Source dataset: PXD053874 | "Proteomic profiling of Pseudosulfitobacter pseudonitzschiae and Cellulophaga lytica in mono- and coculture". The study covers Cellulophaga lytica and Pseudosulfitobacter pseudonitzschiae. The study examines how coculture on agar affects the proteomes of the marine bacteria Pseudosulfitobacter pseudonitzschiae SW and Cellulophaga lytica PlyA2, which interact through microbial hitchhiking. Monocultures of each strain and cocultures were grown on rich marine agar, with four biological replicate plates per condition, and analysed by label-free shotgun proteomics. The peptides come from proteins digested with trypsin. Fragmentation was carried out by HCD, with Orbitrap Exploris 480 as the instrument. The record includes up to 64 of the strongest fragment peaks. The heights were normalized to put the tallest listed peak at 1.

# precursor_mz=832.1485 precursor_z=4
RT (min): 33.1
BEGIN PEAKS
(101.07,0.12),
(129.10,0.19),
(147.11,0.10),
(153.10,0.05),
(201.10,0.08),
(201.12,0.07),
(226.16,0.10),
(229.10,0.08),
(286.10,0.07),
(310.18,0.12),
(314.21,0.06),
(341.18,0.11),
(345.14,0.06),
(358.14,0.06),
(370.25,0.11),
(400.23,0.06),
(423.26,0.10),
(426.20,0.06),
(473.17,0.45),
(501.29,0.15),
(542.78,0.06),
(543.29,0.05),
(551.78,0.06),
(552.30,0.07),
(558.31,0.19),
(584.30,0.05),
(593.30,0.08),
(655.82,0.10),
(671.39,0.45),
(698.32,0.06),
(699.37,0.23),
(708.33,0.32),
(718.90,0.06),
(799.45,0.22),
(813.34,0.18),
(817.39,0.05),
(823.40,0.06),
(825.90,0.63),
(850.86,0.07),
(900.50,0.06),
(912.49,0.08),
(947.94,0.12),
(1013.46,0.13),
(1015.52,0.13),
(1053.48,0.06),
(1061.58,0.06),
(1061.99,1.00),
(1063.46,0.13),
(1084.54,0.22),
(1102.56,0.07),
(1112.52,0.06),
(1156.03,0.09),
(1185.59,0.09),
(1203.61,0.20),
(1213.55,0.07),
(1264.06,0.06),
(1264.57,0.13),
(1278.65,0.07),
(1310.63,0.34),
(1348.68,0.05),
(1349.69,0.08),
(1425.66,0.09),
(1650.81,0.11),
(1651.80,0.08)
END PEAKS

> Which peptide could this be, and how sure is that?
KQIMGIQTDSTPMEDPKDPEGDNVFELYK (0.99)

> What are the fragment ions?
101.07 = Q immonium | 129.10 = y1-H2O | 147.11 = y1 | 201.10 = int(PM-CO) | 226.16 = int(PK) | 229.10 = int(PM) | 310.18 = y2 | 341.18 = y5-H2O++ | 345.14 = int(QTD) | 358.14 = int(PME) | 370.25 = b3 | 400.23 = b7++ | 423.26 = y3 | 473.17 = int(PMED) | 501.29 = b4 | 551.78 = b10++ | 552.30 = y4 | 558.31 = b5 | 593.30 = b11-H2O++ | 655.82 = y11++ | 671.39 = b6 | 698.32 = int(PMEDPK) | 699.37 = y5 | 708.33 = y18+++ | 799.45 = b7 | 817.39 = y14-NH3++ | 825.90 = y14++ | 900.50 = b8 | 912.49 = y7 | 947.94 = y16++ | 1013.46 = y17++ | 1015.52 = b9 | 1053.48 = y18-NH3++ | 1061.99 = y18++ | 1084.54 = y9 | 1102.56 = b10 | 1112.52 = y19++ | 1156.03 = y20++ | 1185.59 = b11-H2O | 1203.61 = b11 | 1213.55 = y21++ | 1264.06 = y22++ | 1264.57 = b23++ | 1310.63 = y11 | 1425.66 = y12 | 1650.81 = y14